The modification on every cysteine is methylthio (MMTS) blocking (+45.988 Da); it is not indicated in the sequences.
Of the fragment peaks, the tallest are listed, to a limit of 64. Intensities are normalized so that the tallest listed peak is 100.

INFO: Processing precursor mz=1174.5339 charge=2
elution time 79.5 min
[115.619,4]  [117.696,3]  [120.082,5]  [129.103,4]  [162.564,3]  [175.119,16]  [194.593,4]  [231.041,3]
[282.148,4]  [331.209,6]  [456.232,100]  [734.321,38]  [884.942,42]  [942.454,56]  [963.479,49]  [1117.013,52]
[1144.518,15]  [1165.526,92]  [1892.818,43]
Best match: DSFDDRGPSLNPVVDYDHGSR, probability 90%
Mods: none; Formula: C99H146N30O37; Error: +2.9 ppm; Share of listed intensity explained: 82%; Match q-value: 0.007; Observed mass: 2347.053 Da; Stretches of unproven order: S2-D4, R6-D15, Y16-D17, H18-S20
Peak labels:
456.232 y4
1165.526 precursor-H2O(2+)
942.454 y17(2+)
1117.013 y20(2+)
1892.818 b17
884.942 y16(2+)
734.321 y6
175.119 y1
120.082 immonium F

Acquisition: Taxonomy: Gallus gallus. Sample conditions: strain: specific-pathogen-free White Leghorn; material: spleen; time: 4 days post-infection. The digestion used trypsin. Mass spectrometer used: Q Exactive.